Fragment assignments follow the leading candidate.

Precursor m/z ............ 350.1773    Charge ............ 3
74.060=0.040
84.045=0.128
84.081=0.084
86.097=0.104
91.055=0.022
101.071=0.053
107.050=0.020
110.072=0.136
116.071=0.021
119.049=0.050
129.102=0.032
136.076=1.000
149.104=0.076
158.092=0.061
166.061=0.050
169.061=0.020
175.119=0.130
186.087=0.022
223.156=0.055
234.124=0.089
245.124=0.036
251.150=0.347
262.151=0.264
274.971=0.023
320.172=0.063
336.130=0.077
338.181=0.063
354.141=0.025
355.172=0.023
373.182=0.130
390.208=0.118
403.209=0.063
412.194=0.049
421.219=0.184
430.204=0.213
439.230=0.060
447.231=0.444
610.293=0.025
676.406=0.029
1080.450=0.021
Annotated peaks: y1+ = 175.12, y2+ = 262.15, y3+ = 390.21, y4+ = 447.23, y5+ = 610.29, b2+ = 251.15, b3+ = 338.18, b4+ = 439.23, y1-NH3+ = 158.09, y2-NH3+ = 245.12, y3-NH3+ = 373.18, y4-NH3+ = 430.20, b3-H2O+ = 320.17, b4-H2O+ = 421.22, a2+ = 223.16, int. GQ = 186.09, T immonium = 74.06, Q-NH3 immonium = 84.05, L/I immonium = 86.10, Q immonium = 101.07, H immonium = 110.07, Y immonium = 136.08
Likeliest peptide: LHSTYGQSR (high)
Mods: none
Monoisotopic mass: 1047.5098 Da
Observed mass: 1047.510 Da
Order taken from the database: L1-H2

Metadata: Species: Schistosoma mansoni. Proteins were cut into peptides with trypsin.